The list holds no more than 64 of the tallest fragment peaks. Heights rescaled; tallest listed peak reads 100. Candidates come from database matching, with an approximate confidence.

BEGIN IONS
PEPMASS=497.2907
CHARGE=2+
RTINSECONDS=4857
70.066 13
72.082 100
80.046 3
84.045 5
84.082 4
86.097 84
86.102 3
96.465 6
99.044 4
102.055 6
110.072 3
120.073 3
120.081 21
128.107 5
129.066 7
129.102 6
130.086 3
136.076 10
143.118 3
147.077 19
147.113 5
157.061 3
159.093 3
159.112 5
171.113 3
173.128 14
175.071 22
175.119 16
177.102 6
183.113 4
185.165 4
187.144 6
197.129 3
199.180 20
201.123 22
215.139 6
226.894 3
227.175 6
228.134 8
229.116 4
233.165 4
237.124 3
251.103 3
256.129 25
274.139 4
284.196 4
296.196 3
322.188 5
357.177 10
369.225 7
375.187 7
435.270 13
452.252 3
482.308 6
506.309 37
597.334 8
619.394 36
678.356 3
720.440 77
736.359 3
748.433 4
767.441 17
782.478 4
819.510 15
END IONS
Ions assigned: imm V (72.082), imm L/I (86.097), imm F (120.081), a2 (147.077), b2-H2O (157.061), internal VT-CO (173.128), b2 (175.071), y1 (175.119), internal VT-H2O (183.113), internal TL-CO (187.144), internal TL-H2O (197.129), internal VT (201.123), internal TL (215.139), b3-H2O (256.129), b3 (274.139), y2 (322.188), b4-H2O (357.177), b4 (375.187), y3 (435.270), y4 (506.309), y5 (619.394), y6 (720.440), y7 (819.510)
Hits:
  SSVTLALFR - high, 99%
Modified residues: none | Theoretical neutral mass: 992.5655 Da | Bonds covered: 7 of 8 | Source protein: Mrp-4 (WBGene00107222, A0A2A6C605) | Position in protein: 1403-1411 | Order not fixed by the main ion series: none

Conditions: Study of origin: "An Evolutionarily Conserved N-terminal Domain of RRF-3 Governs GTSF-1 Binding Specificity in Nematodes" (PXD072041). Organisms in this study: Caenorhabditis briggsae and Pristionchus pacificus. Sample details: material: whole animals (gravid adults); genotype: wild type; treatment: IgG control (rabbit IgG); time: adult; extract: immunoprecipitation. Digested with trypsin. These are HCD spectra acquired on Q Exactive Plus.